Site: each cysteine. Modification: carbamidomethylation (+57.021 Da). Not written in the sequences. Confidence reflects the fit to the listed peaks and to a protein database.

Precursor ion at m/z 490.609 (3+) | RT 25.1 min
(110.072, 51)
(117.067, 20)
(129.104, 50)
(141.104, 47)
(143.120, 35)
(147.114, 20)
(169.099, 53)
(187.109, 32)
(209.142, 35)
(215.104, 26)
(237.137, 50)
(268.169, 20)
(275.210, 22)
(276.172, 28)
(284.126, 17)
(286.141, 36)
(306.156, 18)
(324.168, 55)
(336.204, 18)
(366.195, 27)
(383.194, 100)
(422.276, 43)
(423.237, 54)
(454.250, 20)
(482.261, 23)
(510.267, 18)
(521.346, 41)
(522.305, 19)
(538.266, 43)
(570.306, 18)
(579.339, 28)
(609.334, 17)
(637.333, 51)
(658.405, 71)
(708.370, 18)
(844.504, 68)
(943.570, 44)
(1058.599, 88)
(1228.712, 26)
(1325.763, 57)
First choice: GSPAVDVSVHVFKK
Posterior probability: 99%
Formula: C67H108N18O19
Monoisotopic mass: 1468.8038 Da
Protein: Transthyretin (TTR, P07489)
Position in protein: 22-35
Ions assigned:
147.11: y1
275.21: y2
422.28: y3
521.35: y4
658.41: y5
844.50: y7
943.57: y8
1058.60: y9
579.34: y10^2+
1228.71: y11
1325.76: y12
129.10: y1-H2O
117.07: a2
268.17: internal PAV
286.14: internal AVD
306.16: internal SVH-H2O
324.17: internal SVH
336.20: internal VHV
383.19: internal PAVD
423.24: internal VSVH
482.26: internal PAVDV
110.07: H immonium

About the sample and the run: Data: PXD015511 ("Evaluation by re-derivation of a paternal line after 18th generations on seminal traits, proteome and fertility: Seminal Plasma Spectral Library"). The origin of the sample is Oryctolagus cuniculus. Recorded for this sample: strain: paternal line R; material: seminal plasma; extract: 1D SDS-PAGE gel slices, in-gel trypsin digest. Proteins were digested with trypsin. The instrument used was TripleTOF 5600.